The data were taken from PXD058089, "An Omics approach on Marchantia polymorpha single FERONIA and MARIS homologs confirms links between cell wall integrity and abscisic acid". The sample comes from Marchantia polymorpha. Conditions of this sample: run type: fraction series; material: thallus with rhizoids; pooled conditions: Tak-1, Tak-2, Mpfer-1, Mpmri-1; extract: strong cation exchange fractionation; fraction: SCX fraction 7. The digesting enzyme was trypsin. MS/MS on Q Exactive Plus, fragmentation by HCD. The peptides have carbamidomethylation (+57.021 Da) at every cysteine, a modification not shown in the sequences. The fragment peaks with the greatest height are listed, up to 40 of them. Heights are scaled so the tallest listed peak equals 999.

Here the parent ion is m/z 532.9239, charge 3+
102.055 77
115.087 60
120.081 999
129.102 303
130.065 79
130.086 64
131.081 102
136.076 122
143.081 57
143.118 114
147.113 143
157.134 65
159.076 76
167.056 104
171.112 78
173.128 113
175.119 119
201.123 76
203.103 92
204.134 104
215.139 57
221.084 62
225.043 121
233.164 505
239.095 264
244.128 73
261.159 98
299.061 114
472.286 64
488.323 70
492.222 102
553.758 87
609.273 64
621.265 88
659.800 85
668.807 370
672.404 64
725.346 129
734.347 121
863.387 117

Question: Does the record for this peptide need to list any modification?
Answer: Yes. Modification list: deamidation on Q7.

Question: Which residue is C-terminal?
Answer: The residue is lysine (K).

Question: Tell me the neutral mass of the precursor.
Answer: Neutral mass: 1595.750 Da; formula: (m/z − 1.00728) × 3.

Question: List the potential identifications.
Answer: FLTEDKQ[Deamidated]LECQGK
Conf.: near certain, 99%

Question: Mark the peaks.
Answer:
y1: 147.113
y2: 204.134
y4: 492.222
y5: 621.265
y6: 734.347
y7: 863.387
y9++: 553.758
y11++: 668.807
y12++: 725.346
b2: 261.159
y1-H2O: 129.102
y1-NH3: 130.086
y10-H2O++: 609.273
y11-H2O++: 659.800
a2: 233.164
LT internal: 215.139
DK internal: 244.128
immonium E: 102.055
immonium F: 120.081

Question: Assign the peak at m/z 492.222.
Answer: The signal at m/z 492.222 is annotated y4: the last 4 residues (CQGK), charge 1+.

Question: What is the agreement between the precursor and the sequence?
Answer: Calculated m/z 532.9240 implies an error of -0.2 ppm.